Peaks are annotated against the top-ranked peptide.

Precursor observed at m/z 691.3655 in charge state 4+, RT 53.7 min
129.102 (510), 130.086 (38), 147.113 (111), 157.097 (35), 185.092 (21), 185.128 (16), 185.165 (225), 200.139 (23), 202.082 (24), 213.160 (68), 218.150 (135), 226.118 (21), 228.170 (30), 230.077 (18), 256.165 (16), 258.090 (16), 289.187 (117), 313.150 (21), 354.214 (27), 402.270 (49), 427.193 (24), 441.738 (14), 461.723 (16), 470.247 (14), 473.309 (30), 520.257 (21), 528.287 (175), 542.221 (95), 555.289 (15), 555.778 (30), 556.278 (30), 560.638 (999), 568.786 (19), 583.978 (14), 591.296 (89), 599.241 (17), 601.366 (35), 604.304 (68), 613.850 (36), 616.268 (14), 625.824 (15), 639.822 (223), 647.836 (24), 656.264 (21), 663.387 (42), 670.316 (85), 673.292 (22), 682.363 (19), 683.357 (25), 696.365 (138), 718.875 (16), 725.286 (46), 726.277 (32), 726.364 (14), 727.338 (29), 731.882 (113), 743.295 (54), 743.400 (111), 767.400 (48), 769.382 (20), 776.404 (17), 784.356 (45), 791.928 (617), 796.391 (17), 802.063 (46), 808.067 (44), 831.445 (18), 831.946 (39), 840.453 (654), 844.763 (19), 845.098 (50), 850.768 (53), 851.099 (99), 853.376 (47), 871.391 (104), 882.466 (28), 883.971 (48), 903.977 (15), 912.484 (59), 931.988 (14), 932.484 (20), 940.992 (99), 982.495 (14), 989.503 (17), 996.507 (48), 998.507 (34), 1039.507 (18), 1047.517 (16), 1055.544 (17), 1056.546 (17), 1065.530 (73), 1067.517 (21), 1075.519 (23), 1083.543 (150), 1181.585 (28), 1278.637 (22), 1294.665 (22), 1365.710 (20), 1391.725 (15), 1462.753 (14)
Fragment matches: y1 at 147.113, y2 at 218.150, y3 at 289.187, y4 at 402.270, y5 at 473.309, y7 at 601.366, y15++ at 613.850, y16++ at 663.387, y17++ at 743.400, y18++ at 791.928, y18+++ at 528.287, y19++ at 840.453, y19+++ at 560.638, y20++ at 883.971, y21++ at 912.484, y22++ at 940.992, y23++ at 998.507, y28+++ at 808.067, y29+++ at 850.768, b2 at 213.160, b9 at 882.466, b9++ at 441.738, b10++ at 470.247, b11 at 996.507, b12 at 1083.543, y1-H2O at 129.102, y1-NH3 at 130.086, y2-H2O at 200.139, y19-NH3++ at 831.946, y22-H2O++ at 931.988, y22-NH3++ at 932.484, y23-H2O++ at 989.503, b12-H2O at 1065.530, a2 at 185.165, a12 at 1055.544, internal SP-CO at 157.097, internal SP at 185.092, internal AL at 185.128, internal SN at 202.082, internal PGA at 226.118, internal VK at 228.170, internal NN[Deamidated] at 230.077, internal AAL at 256.165, internal PC[Carbamidomethyl] at 258.090, internal PGAS at 313.150, internal KPGA at 354.214, internal PGASN at 427.193, internal PGASNN[Deamidated] at 542.221, y29+++ isotope at 851.099, a12 isotope at 1056.546
Assignment: LVKPGASNN[Deamidated]GGSPPC[Carbamidomethyl]VVRGGAGGAGAALAAK (fairly confident, 95%)
Modifications: deamidation on N9 and carbamidomethylation on C15; Calculated monoisotopic mass: 2761.4293 Da; Mass error: +1.3 ppm; Intensity explained: 74%; Cleavages seen: 17 of 30; Protein: Ataxin-2-like protein (LOC113495904, A0A7E5VQT9); Location: 280-310; Species: Trichoplusia ni; Measured neutral mass: 2761.433 Da; Order not fixed by the main ion series: L1-V2, P4-N8, V17-A24, G25-A26

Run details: The origin of the sample is Trichoplusia ni. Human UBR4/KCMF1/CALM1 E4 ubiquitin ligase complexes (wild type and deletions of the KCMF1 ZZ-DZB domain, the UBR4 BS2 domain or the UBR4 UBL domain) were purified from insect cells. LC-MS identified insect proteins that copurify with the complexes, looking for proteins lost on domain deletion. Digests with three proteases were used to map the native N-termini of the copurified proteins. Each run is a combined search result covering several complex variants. Recorded for this sample: strain: High Five cells; material: purified recombinant human UBR4/KCMF1/CALM1 complex with copurified insect proteins; extract: HisTrap affinity and size-exclusion purification. Digestion enzyme: trypsin. Fragmentation by HCD; spectra measured on Orbitrap Exploris 480.